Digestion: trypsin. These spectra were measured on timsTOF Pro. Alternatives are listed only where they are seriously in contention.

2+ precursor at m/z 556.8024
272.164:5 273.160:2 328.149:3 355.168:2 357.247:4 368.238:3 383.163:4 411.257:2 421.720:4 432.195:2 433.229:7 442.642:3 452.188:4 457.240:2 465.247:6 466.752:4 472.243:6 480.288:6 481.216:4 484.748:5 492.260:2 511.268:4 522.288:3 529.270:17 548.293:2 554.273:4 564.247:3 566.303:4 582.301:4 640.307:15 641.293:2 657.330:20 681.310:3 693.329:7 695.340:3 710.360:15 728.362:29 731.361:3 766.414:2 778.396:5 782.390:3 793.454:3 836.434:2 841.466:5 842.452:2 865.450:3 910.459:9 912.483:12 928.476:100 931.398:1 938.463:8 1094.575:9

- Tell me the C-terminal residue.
  K, lysine.

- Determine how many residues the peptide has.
  Length: 11 residues.

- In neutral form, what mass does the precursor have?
  M = (m/z − 1.00728) × 2 = 1111.590 Da.

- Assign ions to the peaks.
  472.243 y4, 529.270 y5, 657.330 y6, 728.362 y7, 841.466 y8, 928.476 y9, 272.164 b3, 865.450 b9, 433.229 b9^2+, 511.268 y5-18, 640.307 y6-17, 710.360 y7-18, 910.459 y9-18, 548.293 prec-17^2+, 383.163 int GHST

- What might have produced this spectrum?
  ALSLAQGHSTK
Conf.: 99%
Competing matches: nothing close

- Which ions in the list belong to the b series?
  b3 and b9.